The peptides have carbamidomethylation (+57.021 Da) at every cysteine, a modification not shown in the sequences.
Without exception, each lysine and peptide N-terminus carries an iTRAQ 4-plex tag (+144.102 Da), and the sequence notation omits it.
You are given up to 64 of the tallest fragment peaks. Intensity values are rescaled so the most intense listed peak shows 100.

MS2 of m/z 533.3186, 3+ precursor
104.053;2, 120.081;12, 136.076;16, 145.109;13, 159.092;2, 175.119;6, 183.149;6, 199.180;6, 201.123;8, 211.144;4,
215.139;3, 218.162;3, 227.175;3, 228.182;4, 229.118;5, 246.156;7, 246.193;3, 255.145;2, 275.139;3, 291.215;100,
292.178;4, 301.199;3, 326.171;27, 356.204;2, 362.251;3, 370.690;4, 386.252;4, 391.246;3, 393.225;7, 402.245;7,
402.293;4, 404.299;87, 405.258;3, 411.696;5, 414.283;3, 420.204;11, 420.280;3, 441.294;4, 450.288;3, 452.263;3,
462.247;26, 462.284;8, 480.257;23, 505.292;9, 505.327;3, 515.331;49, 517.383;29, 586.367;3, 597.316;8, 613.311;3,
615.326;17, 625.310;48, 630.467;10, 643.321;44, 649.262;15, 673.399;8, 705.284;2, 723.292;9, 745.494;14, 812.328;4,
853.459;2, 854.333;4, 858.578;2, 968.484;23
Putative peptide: TFSYPLDLLLK (prob. 99%)
Molecular formula: C72[13C]6H124N14[15N]2O19 | Calculated mass: 1596.9371 Da | Intensity explained: 71% | Bond coverage: 10 of 10 | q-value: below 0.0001 | From protein: Trafficking protein particle complex subunit 4 (Trappc4, Q9ES56) | Residues: 31-41 | Neutral mass: 1596.934 Da | Order not shown by the fragments: none
Fragment annotation: 120.081 [F immonium] | 136.076 [Y immonium] | 145.109 [tag ion] | 183.149 [internal PL-CO] | 199.180 [internal LL-CO] | 201.123 [internal LD-CO] | 211.144 [internal PL] | 218.162 [a1] | 227.175 [internal LL] | 229.118 [internal LD] | 246.156 [b1] | 291.215 [y1] | 326.171 [internal PLD] | 393.225 [b2] | 404.299 [y2] | 452.263 [a3] | 462.247 [b3-H2O] | 480.257 [b3] | 517.383 [y3] | 615.326 [a4] | 625.310 [b4-H2O] | 630.467 [y4] | 643.321 [b4] | 745.494 [y5] | 853.459 [b6] | 858.578 [y6] | 968.484 [b7]

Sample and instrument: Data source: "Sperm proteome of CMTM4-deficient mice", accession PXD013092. This one is from Mus musculus. Experimental condition: material: sperm; itraq mix: Cmtm4 knockout and wild type. Proteolytic enzyme: trypsin. These spectra were measured on Q Exactive.